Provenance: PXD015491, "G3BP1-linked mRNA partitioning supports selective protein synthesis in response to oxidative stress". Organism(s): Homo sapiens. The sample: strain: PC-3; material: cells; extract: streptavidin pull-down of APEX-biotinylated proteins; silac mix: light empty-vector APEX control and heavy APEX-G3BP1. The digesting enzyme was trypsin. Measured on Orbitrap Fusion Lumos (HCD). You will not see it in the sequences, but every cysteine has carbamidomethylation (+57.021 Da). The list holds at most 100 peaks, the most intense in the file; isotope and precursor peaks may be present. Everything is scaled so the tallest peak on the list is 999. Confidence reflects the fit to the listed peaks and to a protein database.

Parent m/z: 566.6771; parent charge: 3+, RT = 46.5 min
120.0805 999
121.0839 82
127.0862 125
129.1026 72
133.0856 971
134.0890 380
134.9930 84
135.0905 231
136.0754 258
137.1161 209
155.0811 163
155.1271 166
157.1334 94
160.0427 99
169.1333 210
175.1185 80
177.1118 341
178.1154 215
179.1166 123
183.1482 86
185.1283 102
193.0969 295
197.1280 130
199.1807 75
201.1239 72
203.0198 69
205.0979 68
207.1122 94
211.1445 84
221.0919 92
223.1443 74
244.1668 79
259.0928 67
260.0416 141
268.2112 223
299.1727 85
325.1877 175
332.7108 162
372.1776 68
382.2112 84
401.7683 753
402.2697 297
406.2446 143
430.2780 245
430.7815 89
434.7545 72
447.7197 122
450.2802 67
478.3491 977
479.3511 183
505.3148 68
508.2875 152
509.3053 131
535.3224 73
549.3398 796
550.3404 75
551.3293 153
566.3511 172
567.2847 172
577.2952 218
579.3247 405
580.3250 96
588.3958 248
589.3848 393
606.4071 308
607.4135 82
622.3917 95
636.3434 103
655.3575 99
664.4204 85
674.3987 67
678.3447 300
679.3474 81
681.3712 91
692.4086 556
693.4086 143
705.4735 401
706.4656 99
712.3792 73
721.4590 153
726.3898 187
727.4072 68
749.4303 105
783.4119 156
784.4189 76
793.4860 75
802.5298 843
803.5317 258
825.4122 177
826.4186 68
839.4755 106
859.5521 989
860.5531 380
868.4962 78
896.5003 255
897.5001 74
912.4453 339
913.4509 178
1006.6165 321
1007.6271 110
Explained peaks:
120.0805: imm. F
121.0839: imm. F M+1
127.0862: int. GP-CO
137.1161: y1-H2O
155.0811: int. GP
155.1271: y1
157.1334: a2
169.1333: int. PV-CO
183.1482: int. PI-CO
185.1283: b2
197.1280: int. PV
205.0979: int. FG
211.1445: int. PI
259.0928: int. EE
268.2112: y2
325.1877: int. PVQ
372.1776: int. EEI
382.2112: int. GPVQ
401.7683: y7 2+
402.2697: y7 2+ M+1
430.2780: y8 2+
430.7815: y8 2+ M+1
450.2802: b4
478.3491: y4
479.3511: y4 M+1
508.2875: int. K[+8.0142]EEI
535.3224: int. PVQPI
551.3293: a5
579.3247: b5
580.3250: b5 M+1
589.3848: y5-NH3
606.4071: y5
607.4135: y5 M+1
674.3987: b6-H2O
692.4086: b6
693.4086: b6 M+1
705.4735: y6
802.5298: y7
803.5317: y7 M+1
839.4755: b7
859.5521: y8
860.5531: y8 M+1
868.4962: a8
896.5003: b8
897.5001: b8 M+1
1006.6165: y9
1007.6271: y9 M+1
Suggested sequence: IAK[+8.0142]EEIFGPVQPILK[+8.0142]
ID confidence: high, 99%
Other possibilities: none
Calculated monoisotopic mass: 1697.0098 Da | Precursor mass error: -0.2 ppm | Share of listed intensity explained: 57% | Bond coverage: 11 of 14 | Protein: Retinaldehyde dehydrogenase 3 (ALDH1A3, P47895) | Location: 407-421 | Taxon: Homo sapiens | Order not shown by the fragments: I1-A2, K3-E4, P12-I13